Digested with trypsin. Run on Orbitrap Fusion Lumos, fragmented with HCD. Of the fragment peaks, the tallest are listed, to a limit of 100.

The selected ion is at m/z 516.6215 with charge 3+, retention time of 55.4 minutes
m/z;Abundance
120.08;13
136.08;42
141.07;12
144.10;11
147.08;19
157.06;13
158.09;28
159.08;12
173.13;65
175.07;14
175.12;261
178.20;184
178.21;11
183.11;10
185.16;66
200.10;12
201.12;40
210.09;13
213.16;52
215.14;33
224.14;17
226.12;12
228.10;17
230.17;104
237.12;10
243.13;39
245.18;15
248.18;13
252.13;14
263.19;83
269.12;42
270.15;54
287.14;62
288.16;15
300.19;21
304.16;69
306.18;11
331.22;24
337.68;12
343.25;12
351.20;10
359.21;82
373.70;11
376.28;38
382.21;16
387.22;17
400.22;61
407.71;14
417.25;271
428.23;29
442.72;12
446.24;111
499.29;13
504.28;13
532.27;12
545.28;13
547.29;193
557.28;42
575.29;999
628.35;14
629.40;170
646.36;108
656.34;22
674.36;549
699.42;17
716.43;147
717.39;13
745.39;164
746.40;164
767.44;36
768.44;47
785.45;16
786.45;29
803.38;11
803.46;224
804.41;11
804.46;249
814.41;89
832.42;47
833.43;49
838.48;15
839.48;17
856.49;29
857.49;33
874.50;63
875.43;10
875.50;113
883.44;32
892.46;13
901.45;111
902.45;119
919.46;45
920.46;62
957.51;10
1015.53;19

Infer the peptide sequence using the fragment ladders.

The precursor, m/z 516.6215 with charge state 3+, has neutral mass 1546.843 Da.

y ladder, starting at 19.018 for water plus a proton, read from the C-terminus:
y1 175.12: +156.10 = R
y2 304.16: +129.04 = E
y3 417.25: +113.09 = L/I
y5 629.40: +212.15 = perhaps L/I + V (order unknown)
y6 716.43: +87.03 = S
y7 803.46: +87.03 = S
y8 874.50: +71.04 = A
Difference between MH+ and the last y ion: 673.35 = a gap of unknown composition

b series from the N-terminal end, starting value H+ (1.007):
b1 359.21: +358.20 = E with the terminal +229.16
b2 446.24: +87.03 = S
b3 575.29: +129.05 = E
b4 674.36: +99.07 = V
b5 745.39: +71.03 = A
b6 832.42: +87.03 = S
b7 919.46: +87.04 = S

Partial sequence: (tmt)-ESEVASS<212.15>LER. L stands for leucine or isoleucine, which have the same mass.

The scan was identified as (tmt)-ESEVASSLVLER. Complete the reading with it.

212.15 Da is LV, whose residues add up to 212.152.
The whole peptide comes to 1546.841 Da, against 1546.843 measured.

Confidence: very high
Peak assignments: 141.07 is int. AS-H2O, 147.08 is int. SS-CO, 157.06 is int. SS-H2O, 158.09 is y1-NH3, 159.08 is int. AS, 173.13 is int. SL-CO, 175.07 is int. SS, 175.12 is y1, 183.11 is int. SL-H2O, 185.16 is int. LV-CO, 201.12 is int. SL, 213.16 is int. LV, 215.14 is int. LE-CO, 230.17 is whole tag, 243.13 is int. LE, 270.15 is int. SSL-H2O, 287.14 is y2-NH3, 288.16 is int. SSL, 300.19 is int. SLV, 304.16 is y2, 331.22 is a1, 359.21 is b1, 387.22 is int. SSLV, 400.22 is y3-NH3, 417.25 is y3, 428.23 is b2-H2O, 446.24 is b2, 499.29 is y4-NH3, 547.29 is a3, 557.28 is b3-H2O, 575.29 is b3, 629.40 is y5, 646.36 is a4, 656.34 is b4-H2O, 674.36 is b4, 716.43 is y6, 717.39 is a5, 745.39 is b5, 785.45 is y7-H2O, 803.46 is y7, 814.41 is b6-H2O, 832.42 is b6, 833.43 is b6 13C, 856.49 is y8-H2O, 874.50 is y8, 901.45 is b7-H2O, 902.45 is b7-H2O 13C, 919.46 is b7